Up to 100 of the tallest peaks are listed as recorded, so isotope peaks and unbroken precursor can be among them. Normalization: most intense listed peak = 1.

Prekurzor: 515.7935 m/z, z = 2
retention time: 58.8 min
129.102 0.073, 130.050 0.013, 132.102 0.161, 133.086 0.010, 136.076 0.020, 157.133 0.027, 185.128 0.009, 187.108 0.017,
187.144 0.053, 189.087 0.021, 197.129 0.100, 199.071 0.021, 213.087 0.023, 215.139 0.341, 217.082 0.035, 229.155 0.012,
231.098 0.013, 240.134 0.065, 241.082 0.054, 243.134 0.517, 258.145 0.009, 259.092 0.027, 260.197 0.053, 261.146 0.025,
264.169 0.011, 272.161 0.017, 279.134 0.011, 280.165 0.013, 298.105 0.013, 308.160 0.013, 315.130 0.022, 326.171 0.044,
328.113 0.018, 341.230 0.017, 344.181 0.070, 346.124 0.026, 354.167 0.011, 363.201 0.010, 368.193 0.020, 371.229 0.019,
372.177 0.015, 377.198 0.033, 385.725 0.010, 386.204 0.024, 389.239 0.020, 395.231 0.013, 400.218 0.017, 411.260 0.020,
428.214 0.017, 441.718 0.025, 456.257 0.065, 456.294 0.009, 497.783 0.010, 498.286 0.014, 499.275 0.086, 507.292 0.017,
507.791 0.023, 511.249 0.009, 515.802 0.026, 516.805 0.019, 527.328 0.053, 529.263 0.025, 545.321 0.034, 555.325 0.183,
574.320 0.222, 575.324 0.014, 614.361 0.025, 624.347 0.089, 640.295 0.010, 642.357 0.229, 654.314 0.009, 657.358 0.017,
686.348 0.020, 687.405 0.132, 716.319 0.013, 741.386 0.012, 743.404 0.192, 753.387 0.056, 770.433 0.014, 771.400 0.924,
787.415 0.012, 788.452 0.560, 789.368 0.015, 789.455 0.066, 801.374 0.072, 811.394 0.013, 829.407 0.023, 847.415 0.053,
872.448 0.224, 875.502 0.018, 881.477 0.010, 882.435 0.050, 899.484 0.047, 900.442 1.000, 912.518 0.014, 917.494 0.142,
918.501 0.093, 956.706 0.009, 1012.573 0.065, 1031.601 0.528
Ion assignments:
  132.10 y1
  260.20 y2
  389.24 y3
  574.32 y5
  687.41 y6
  788.45 y7
  917.49 y8
  243.13 b2
  344.18 b3
  899.48 b8
  371.23 y3-H2O
  385.73 y7-H2O^2
  326.17 b3-H2O
  881.48 b8-H2O
  215.14 a2
  213.09 internal ET-H2O
  231.10 internal ET
  240.13 internal EK-H2O
  258.15 internal EK
  272.16 internal TLG
  315.13 internal GQE
  368.19 internal QEK-H2O
  386.20 internal QEK
  400.22 internal TLGQ
  428.21 internal LGQE
  575.32 y5 isotope
  789.46 y7 isotope
  918.50 y8 isotope
Proposed peptide: LETLGQEKL
Probability correct: 99%
Modified residues: none; Mass error: +1.8 ppm; Intensity explained: 35%; Cleavages seen: 7 of 8; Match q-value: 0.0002; Measured neutral mass: 1029.572 Da

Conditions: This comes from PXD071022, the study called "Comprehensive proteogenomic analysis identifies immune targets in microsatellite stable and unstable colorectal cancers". In terms of species, the sample is from Homo sapiens. Sample details: material: primary tumor tissue (colon); clinical group: colorectal adenocarcinoma; extract: HLA class I peptides (W6/32 immunoprecipitation). The peptides were not produced by a protease digestion step. Tandem mass spectra were obtained on Orbitrap Ascend.